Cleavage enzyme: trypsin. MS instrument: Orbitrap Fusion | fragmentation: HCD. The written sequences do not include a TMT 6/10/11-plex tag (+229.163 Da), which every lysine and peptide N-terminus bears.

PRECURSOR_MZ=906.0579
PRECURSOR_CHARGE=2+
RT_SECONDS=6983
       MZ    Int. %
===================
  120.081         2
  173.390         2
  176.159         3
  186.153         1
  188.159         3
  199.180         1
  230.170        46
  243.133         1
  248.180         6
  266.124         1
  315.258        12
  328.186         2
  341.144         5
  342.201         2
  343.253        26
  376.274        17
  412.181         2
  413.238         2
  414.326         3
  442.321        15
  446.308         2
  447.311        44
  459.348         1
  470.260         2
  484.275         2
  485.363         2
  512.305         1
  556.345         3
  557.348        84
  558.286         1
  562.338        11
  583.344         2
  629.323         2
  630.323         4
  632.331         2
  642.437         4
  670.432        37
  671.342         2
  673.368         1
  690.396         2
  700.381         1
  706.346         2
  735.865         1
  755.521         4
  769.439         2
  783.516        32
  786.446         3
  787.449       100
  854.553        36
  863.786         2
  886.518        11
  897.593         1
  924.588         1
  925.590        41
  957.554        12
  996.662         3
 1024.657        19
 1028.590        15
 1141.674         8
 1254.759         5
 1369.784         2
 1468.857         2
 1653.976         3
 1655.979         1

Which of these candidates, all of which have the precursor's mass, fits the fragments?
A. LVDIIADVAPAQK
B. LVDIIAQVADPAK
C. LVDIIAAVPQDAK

C fits best.

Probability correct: 0.99
Marked peaks: y5 787.45 | b3 557.35 | whole tag 230.17 | y2 447.31 | b7 925.59 | b4 670.43 | b6 854.55 | b5 783.52 | b1 343.25 | b8 1024.66 | y1 376.27 | b2 442.32 | y8 1028.59 | a1 315.26 | y7 957.55 | y6 886.52 | y3 562.34 | y9 1141.67 | y10 1254.76 | int. PQD 341.14 | a4 642.44 | a5 755.52 | a2 414.33 | a8 996.66 | y11 1369.78 | int. PQDA 412.18 | y5-H2O 769.44 | y4 690.40 | int. DIIA 413.24 | int. VDI 328.19 | y12 1468.86 | int. DII 342.20 | a7 897.59 | y4-NH3 673.37